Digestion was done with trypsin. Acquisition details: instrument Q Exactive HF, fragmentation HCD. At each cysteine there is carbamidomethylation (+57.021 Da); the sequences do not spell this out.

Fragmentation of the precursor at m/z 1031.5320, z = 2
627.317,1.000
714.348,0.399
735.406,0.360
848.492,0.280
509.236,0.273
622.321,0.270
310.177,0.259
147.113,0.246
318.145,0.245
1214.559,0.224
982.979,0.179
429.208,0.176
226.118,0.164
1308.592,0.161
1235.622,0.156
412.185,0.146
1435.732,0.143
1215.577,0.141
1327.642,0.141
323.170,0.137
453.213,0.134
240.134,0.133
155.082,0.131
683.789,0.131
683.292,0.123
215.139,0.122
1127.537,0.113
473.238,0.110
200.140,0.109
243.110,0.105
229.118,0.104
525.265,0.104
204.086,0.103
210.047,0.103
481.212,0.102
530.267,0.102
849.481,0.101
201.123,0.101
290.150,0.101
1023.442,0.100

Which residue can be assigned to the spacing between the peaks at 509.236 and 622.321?
Observed difference: 113.085. Matching residue: leucine or isoleucine (L/I). Residue mass: 113.084.

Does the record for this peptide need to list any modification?
No.

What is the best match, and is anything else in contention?
#1 PPQGEILISGENISPGYYK	firm, 99%

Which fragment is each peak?
- y1 +K, 147.113
- y2 +Y, 310.177
- y3 +Y, 473.238
- y4 +G, 530.267
- y5 +P, 627.317
- y6 +S, 714.348
- y10, 1127.537
- y11 +S, 1214.559
- y12 +I, 1327.642
- b3 +PPQ, 323.170
- b5 +GE, 509.236
- b6 +I, 622.321
- b7 +L, 735.406
- b8 +I, 848.492
- b12, 1235.622
- b14 +IS, 1435.732
- PG internal, 155.082
- IS internal, 201.123
- PQ internal, 226.118
- PGY internal, 318.145
- PQGE internal, 412.185
- PGYY internal, 481.212
- PQGEI internal, 525.265

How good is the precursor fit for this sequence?
The computed m/z is 1031.5282; the error is therefore +3.7 ppm.